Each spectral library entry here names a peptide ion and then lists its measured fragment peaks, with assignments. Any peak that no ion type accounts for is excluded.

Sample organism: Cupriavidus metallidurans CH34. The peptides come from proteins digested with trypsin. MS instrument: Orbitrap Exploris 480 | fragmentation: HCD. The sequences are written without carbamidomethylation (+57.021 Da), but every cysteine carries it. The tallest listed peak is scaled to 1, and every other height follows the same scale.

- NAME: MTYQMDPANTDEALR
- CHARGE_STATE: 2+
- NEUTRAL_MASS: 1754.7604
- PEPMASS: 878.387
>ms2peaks
169.097[0.02] (internal-PA)
175.119[0.08] (y1)
205.100[0.08] (a2)
215.085[0.08] (b2-H2O)
233.095[0.13] (b2)
237.123[0.06] (internal-TY-CO)
247.107[0.02] (internal-TY-H2O)
260.105[0.02] (internal-QM)
265.119[0.04] (internal-TY)
288.199[0.02] (y2)
292.129[0.26] (internal-YQ)
359.240[0.04] (y3)
375.133[0.04] (internal-QMD)
378.148[0.11] (b3-H2O)
393.177[0.06] (internal-TYQ)
396.163[0.03] (b3)
470.273[0.01] (y4-H2O)
485.234[0.01] (y9-NH3++)
488.282[0.12] (y4)
493.753[0.03] (y9++)
496.224[0.02] (a4)
499.215[0.02] (internal-PANTD)
506.205[0.02] (b4-H2O)
507.198[0.02] (b4-NH3)
524.218[0.05] (b4)
538.198[0.02] (internal-YQMD)
603.312[0.03] (y5)
671.809[0.02] (y12-H2O++)
672.300[0.02] (y12-NH3++)
704.362[0.05] (y6)
818.404[0.06] (y7)
889.433[0.04] (y8)
968.472[0.03] (y9-H2O)
969.462[0.05] (y9-NH3)
986.489[1.00] (y9)
1084.504[0.02] (y10-NH3)
1101.515[0.23] (y10)
1232.557[0.19] (y11)
1343.582[0.05] (y12-NH3)
1360.629[0.05] (y12)
1523.677[0.04] (y13)
Probability: 99%

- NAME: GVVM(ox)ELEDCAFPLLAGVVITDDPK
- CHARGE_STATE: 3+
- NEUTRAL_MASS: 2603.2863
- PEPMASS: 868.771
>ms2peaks
183.149[0.62] (internal-PL-CO)
185.129[0.04] (internal-LA)
185.165[0.09] (internal-VI-CO)
197.129[0.04] (internal-IT-H2O)
199.144[0.05] (internal-VV)
211.144[0.58] (internal-PL)
213.160[0.06] (internal-VI)
215.139[0.05] (internal-IT)
226.155[0.13] (y2-H2O)
228.134[0.09] (internal-AGV)
242.150[0.06] (internal-LAG)
244.165[1.00] (y2)
245.128[0.06] (internal-FP)
247.111[0.07] (internal-VM(ox))
256.165[0.26] (b3)
277.084[0.08] (internal-M(ox)E)
324.228[0.28] (internal-PLL)
327.203[0.12] (internal-AGVV)
332.107[0.08] (internal-TDD)
339.203[0.04] (b4-CH4SO)
341.219[0.05] (internal-LAGV)
347.101[0.05] (internal-DCA)
358.214[0.05] (internal-FPL)
359.192[0.09] (y3)
369.249[0.04] (internal-GVVI)
376.154[0.08] (internal-VM(ox)E)
390.170[0.07] (internal-M(ox)EL)
395.265[0.13] (internal-PLLA)
403.203[0.10] (b4)
445.195[0.15] (internal-ITDD)
452.285[0.11] (internal-PLLAG)
474.219[0.09] (y4)
489.239[0.05] (internal-VM(ox)EL)
519.215[0.06] (internal-M(ox)ELE)
532.247[0.05] (b5)
551.356[0.14] (internal-PLLAGV)
557.257[0.04] (y5-H2O)
575.268[0.31] (y5)
581.325[0.04] (b6-CH4SO)
617.331[0.04] (a6)
645.323[0.14] (b6)
688.353[0.33] (y6)
774.368[0.12] (b7)
787.419[0.41] (y7)
886.489[0.15] (y8)
889.398[0.10] (b8)
943.509[0.77] (y9)
1014.547[0.58] (y10)
1049.433[0.08] (b9)
1102.444[0.05] (b10-H2O)
1120.464[0.36] (b10)
1127.631[0.31] (y11)
1203.540[0.06] (b11-CH4SO)
1240.712[0.08] (y12)
1249.530[0.07] (b11-H2O)
1267.534[0.35] (b11)
1337.766[0.36] (y13)
1477.679[0.06] (b13)
Probability: 99%

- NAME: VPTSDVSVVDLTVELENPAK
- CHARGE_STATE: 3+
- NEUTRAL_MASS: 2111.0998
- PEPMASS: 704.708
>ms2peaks
169.134[0.19] (a2)
197.129[0.56] (b2)
201.123[0.41] (y2-NH3)
218.150[0.15] (y2)
283.140[0.11] (internal-NPA)
315.203[0.99] (y3)
330.164[0.14] (internal-DLT)
412.224[0.16] (y4-NH3)
429.239[0.47] (y4)
472.238[0.12] (a5)
500.233[0.45] (b5)
558.295[0.39] (y5)
599.306[0.35] (b6)
668.321[0.58] (b7-H2O)
671.374[0.60] (y6)
686.339[0.34] (b7)
767.393[0.39] (b8-H2O)
782.405[0.27] (y7-H2O)
785.402[0.58] (b8)
800.411[1.00] (y7)
884.469[0.23] (b9)
899.489[0.54] (y8)
999.498[0.92] (b10)
1000.518[0.78] (y9)
1195.618[0.25] (b12-H2O)
Probability: 99%